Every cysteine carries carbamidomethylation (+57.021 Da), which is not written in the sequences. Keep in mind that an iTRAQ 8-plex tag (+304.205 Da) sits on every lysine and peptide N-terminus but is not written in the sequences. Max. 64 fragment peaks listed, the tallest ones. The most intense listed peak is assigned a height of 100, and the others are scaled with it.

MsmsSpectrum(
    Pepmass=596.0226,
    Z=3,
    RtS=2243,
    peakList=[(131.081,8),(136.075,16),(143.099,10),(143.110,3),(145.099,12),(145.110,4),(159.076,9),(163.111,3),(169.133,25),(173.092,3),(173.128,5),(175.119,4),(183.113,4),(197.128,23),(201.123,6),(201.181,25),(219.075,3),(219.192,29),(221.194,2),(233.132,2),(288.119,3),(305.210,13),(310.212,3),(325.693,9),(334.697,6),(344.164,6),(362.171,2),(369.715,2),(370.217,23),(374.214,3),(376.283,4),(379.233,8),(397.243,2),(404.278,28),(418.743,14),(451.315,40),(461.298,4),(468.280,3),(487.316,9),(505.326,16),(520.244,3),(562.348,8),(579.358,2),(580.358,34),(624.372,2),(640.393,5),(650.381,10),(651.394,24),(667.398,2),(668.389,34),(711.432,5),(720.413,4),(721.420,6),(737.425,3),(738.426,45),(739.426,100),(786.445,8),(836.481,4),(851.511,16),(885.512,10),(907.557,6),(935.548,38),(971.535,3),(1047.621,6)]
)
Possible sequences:
* VTYAPVISAEK: 99%
Modifications: only the fixed ones
Formula: C68[13C]14H136N18[15N]2O23
Mass error: -2.1 ppm
Matched intensity: 73%
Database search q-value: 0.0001
Specificity: one end was not made by the enzyme
Fragment annotation:
739.43,b_4
738.43,y_4
451.32,y_1
935.55,b_6
580.36,y_2
668.39,b_3
404.28,b_1
169.13,internal PV-28
651.39,y_3
197.13,internal PV
505.33,b_2
136.08,immonium Y
851.51,y_5
305.21,whole tag
650.38,b_3-18
159.08,internal SA
487.32,b_2-18
562.35,y_2-18
131.08,internal SA-28
201.12,internal IS
1047.62,y_7
907.56,a_6
721.42,b_4-18
173.13,internal IS-28
640.39,a_3
711.43,a_4
183.11,internal IS-18
836.48,b_5
720.41,y_4-18
376.28,a_1
310.21,internal PVI
288.12,internal SAE
468.28,internal PVISA
397.24,internal PVIS
369.72,y_4(2+)

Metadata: The sample originates from Penaeus vannamei. Experimental condition: material: hepatopancreas; treatment: white spot syndrome virus infection; time: 12 h post infection. The proteins had been digested by trypsin. Instrument used: Q Exactive HF.